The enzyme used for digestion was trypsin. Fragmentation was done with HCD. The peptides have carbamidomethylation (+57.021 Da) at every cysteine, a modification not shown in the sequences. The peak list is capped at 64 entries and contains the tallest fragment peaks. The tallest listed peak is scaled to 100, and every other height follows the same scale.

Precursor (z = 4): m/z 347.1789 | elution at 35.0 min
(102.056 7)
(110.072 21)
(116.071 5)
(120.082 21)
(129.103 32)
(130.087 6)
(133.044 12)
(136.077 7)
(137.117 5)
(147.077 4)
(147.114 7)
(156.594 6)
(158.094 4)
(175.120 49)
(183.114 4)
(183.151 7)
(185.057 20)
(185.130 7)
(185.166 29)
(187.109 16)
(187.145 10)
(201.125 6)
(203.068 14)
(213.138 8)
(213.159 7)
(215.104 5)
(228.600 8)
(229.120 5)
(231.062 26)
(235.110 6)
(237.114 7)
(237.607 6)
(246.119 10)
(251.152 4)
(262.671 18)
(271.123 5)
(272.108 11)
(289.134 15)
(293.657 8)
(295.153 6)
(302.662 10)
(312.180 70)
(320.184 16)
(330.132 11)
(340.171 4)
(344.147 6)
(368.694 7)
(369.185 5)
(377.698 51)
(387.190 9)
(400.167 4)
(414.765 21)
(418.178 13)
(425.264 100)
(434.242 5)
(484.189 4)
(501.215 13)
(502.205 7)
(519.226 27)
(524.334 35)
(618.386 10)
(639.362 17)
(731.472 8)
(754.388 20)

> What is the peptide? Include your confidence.
CKETLDDVLHR, probability 0.98

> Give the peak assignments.
- 102.06: Imm-E
- 110.07: Imm-H
- 133.04: a1
- 156.59: y2++
- 158.09: y1-NH3
- 175.12: y1
- 187.11: DV-CO internal
- 201.13: LD-CO internal
- 203.07: DD-CO internal
- 213.14: y3++
- 215.10: DV internal
- 229.12: LD internal
- 231.06: DD internal
- 251.15: LH internal
- 262.67: y4++
- 271.12: b2-H2O
- 272.11: b2-NH3
- 289.13: b2
- 295.15: y2-NH3
- 312.18: y2
- 320.18: y5++
- 330.13: DDV internal
- 344.15: LDD internal
- 368.69: y6-H2O++
- 369.19: y6-NH3++
- 377.70: y6++
- 400.17: b3-H2O
- 418.18: b3
- 425.26: y3
- 434.24: y7++
- 501.22: b4-H2O
- 502.21: b4-NH3
- 519.23: b4
- 524.33: y4
- 639.36: y5
- 754.39: y6

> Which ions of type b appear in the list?
b2, b3 and b4.

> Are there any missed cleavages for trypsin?
1: after K2.

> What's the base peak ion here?
At m/z 425.264: y3, corresponding to the last 3 residues (LHR), charge 1+.